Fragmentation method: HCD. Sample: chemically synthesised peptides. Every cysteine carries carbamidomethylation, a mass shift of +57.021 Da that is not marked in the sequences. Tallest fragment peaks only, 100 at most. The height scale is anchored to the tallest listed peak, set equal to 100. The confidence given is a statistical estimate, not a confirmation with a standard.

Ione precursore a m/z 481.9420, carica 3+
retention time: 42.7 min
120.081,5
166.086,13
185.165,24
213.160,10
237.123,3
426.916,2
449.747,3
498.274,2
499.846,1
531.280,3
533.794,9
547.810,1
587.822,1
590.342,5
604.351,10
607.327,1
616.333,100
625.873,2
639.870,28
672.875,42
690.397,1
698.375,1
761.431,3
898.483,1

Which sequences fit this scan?
VLGLYHARPSLAF
Estimated probability: 99%

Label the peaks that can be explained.
120.08 (imm F), 166.09 (y1), 185.17 (a2), 213.16 (b2), 237.12 (y2), 449.75 (y8²⁺), 531.28 (y9²⁺), 547.81 (b10²⁺), 587.82 (y10²⁺), 604.35 (b11²⁺), 607.33 (y11-H2O²⁺), 616.33 (y11²⁺), 639.87 (b12²⁺), 672.88 (y12²⁺), 690.40 (y6), 761.43 (y7), 898.48 (y8)